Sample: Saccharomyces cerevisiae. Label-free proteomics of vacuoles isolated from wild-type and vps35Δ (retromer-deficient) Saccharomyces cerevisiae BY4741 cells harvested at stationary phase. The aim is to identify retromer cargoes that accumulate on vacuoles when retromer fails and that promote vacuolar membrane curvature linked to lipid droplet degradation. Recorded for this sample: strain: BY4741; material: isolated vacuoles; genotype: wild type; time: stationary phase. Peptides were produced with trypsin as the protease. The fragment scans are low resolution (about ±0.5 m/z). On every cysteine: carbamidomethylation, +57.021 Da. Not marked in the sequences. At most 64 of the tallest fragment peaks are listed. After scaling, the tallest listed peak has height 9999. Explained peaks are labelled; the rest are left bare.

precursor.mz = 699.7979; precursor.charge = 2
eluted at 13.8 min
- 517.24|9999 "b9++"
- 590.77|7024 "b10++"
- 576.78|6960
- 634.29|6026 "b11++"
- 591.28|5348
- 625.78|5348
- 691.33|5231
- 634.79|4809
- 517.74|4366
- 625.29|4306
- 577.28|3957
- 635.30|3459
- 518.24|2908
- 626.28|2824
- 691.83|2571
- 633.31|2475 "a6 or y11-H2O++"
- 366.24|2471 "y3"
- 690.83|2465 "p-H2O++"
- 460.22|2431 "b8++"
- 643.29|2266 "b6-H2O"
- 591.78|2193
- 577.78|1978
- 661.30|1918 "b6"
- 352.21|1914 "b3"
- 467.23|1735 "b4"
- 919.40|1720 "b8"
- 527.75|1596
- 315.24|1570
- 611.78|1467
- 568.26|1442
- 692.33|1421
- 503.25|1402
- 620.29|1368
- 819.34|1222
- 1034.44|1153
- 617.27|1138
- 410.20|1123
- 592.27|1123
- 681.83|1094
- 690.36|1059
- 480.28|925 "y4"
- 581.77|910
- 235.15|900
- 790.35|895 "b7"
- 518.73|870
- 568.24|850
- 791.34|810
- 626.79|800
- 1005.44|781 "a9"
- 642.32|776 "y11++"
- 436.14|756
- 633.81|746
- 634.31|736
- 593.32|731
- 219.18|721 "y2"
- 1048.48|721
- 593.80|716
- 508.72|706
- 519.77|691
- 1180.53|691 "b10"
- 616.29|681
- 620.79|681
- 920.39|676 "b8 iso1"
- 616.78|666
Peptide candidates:
1. DVHDGHEENFSI	0.99
PTMs: none; Molecular formula: C59H83N17O23; Explained intensity: 35%; Bonds covered: 9 of 11; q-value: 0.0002; From protein: V-type proton ATPase subunit B (VMA2, P16140); Protein positions: 199-210; Organism: Saccharomyces cerevisiae; Measured neutral mass: 1397.581 Da